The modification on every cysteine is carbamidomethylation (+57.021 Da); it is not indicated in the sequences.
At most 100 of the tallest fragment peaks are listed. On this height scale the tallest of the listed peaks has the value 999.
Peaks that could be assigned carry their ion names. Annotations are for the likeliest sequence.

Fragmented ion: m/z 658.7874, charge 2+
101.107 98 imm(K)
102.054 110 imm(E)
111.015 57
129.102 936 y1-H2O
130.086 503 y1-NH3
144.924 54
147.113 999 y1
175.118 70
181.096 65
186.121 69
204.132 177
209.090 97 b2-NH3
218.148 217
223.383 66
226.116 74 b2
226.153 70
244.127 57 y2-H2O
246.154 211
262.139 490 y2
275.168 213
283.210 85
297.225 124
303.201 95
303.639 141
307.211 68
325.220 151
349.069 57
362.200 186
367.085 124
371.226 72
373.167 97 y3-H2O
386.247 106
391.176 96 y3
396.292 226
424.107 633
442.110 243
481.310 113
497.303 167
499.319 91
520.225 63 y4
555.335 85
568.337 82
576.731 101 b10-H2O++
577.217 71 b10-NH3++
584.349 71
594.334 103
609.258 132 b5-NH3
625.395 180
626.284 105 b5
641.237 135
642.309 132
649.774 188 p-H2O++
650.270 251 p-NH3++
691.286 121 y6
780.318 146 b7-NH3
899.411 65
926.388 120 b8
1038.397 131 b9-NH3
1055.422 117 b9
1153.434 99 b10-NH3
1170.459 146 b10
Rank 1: QPREDGNEEDK
Certainty: 0.99
Not ruled out: none close
PTMs: none
Molecular formula: C51H81N17O24
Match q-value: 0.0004

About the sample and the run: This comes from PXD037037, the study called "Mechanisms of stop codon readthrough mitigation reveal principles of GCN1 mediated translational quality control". The study's record names Caenorhabditis elegans and Homo sapiens. The protease here was trypsin. The measurements used Q Exactive HF as the mass spectrometer and HCD for fragmentation.